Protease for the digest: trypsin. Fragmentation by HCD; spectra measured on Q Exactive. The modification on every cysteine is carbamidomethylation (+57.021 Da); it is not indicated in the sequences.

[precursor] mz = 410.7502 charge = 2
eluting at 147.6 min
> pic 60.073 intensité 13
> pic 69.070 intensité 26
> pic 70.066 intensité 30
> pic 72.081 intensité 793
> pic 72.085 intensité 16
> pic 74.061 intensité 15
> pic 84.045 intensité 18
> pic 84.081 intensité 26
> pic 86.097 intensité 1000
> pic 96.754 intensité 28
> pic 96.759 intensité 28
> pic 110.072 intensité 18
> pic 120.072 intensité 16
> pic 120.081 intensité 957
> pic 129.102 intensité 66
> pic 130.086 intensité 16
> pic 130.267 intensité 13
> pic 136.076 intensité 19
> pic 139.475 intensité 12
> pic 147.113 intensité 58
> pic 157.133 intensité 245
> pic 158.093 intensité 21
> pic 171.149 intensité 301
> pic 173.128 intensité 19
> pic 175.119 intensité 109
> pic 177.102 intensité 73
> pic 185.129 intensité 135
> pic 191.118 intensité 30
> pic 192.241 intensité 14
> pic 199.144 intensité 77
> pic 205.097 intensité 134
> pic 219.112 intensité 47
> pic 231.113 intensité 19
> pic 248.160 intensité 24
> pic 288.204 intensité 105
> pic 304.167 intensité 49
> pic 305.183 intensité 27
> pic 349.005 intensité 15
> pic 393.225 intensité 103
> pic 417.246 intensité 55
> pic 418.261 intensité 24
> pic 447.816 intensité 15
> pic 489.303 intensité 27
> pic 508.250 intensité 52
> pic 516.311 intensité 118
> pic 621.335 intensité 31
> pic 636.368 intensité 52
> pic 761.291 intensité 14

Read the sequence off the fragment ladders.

Precursor m/z 410.7502 at 2+ works out to 819.486 Da neutral mass.

y series, reading in from the C-terminus, initial value water plus a proton (19.018):
y1 147.113: +128.095 = K
y2 248.160: +101.047 = T
y3 305.183: +57.023 = G
y4 418.261: +113.078 = L/I
y5 489.303: +71.042 = A
y6 636.368: +147.065 = F
Subtracting the last y ion from MH+: 184.13 = a gap that may be A + L/I (this step gives no order)

b ladder from the N-terminus, baseline proton = 1.007:
b2 185.129: +184.122 = a gap that may be A + L/I (this step gives no order)
b 516.311: +331.182 = residues left unassigned
Gap between the last b ion and the whole peptide (MH+, less water): 286.17 = residues left unassigned

The steps fix <gap 184.122>FALGTK, where a mass stands for residues that they leave open. Mass does not tell L from I, so L stands for either.

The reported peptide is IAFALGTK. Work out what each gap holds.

Gap 184.122 -> IA (184.121)
Its calculated mass is 819.485 Da, and the precursor gives 819.486.

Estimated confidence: 0.99
Interpreted peaks: y1 +K at 147.113, y2 +T at 248.160, y3 +G at 305.183, y4 +L at 418.261, y5 +A at 489.303, y6 +F at 636.368, b2 +IA at 185.129, b5 +FAL at 516.311, y1-H2O at 129.102, y1-NH3 at 130.086, a2 at 157.133, int AF-CO at 191.118, int AF at 219.112, T immonium at 74.061, K-NH3 immonium at 84.081, L/I immonium at 86.097, F immonium at 120.081